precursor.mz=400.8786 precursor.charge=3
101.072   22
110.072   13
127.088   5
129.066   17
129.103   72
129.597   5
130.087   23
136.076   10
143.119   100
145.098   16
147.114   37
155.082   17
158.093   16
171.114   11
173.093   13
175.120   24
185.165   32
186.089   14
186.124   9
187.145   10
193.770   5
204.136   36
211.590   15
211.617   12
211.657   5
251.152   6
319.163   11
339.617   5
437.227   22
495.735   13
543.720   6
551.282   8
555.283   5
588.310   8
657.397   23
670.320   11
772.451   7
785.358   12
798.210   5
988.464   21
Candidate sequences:
1) VLDSRPVDDGK 99%
Modified residues: none | Chemical formula: C50H85N15O19 | Calculated monoisotopic mass: 1199.6146 Da | From protein: Transcriptional repressor NrdR (nrdR, Q45549) | Location: 13-23 | Taxon: Bacillus subtilis | Observed mass: 1199.614 Da
Marked peaks:
147.114: y1
204.136: y2
319.163: y3
437.227: y8++
988.464: y9
551.282: y10++
129.103: y1-H2O
130.087: y1-NH3
186.124: y2-H2O
185.165: a2

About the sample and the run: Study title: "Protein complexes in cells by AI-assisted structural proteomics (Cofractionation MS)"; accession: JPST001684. Sample species: Bacillus subtilis subsp. subtilis str. 168. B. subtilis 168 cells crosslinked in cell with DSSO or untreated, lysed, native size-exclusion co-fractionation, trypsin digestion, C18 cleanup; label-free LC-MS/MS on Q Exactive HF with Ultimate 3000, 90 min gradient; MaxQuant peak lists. Conditions of this sample: strain: 168. The proteins had been digested by trypsin.